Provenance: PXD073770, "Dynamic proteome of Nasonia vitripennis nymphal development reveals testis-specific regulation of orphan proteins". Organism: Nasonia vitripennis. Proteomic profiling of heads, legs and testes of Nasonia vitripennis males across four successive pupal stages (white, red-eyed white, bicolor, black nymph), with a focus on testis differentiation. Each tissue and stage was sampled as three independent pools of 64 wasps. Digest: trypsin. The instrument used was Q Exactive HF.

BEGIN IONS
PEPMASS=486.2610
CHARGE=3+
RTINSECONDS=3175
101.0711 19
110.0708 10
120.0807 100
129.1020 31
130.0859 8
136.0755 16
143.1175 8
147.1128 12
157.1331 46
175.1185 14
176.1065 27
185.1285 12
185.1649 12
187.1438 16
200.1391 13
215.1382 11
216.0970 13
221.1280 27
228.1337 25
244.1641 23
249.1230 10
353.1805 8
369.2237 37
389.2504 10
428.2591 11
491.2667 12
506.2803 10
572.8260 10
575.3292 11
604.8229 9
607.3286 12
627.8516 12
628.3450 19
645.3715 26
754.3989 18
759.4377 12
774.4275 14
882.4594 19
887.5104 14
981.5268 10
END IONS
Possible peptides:
  FTNLVQFTHPPR (confidence 99%)
Modified residues: none
Precursor error: -0.8 ppm
Explained intensity: 49%
Bonds covered: 8 of 11
From protein: Epoxide hydrolase (EH1, B3U0E6)
Residues: 413-424
Species: Nasonia vitripennis
Residues the ladder does not order: F1-T2, N3-L4
Annotated peaks:
120.0807 Imm-F
369.2237 y3
221.1280 a2
228.1337 internal-NL
882.4594 y7
101.0711 Imm-Q
754.3989 y6
175.1185 y1
200.1391 internal-NL-CO
216.0970 internal-TN
491.2667 y8^2+
607.3286 y5
110.0708 Imm-H
506.2803 y4
981.5268 y8
249.1230 b2
604.8229 y10^2+
Another precursor seems to contribute: ALQASVLQAWGGKK/3 at m/z 486.28, with y1 147.1128, b2 185.1285, y4 389.2504, y5 575.3292, y7 774.4275, y8 887.5104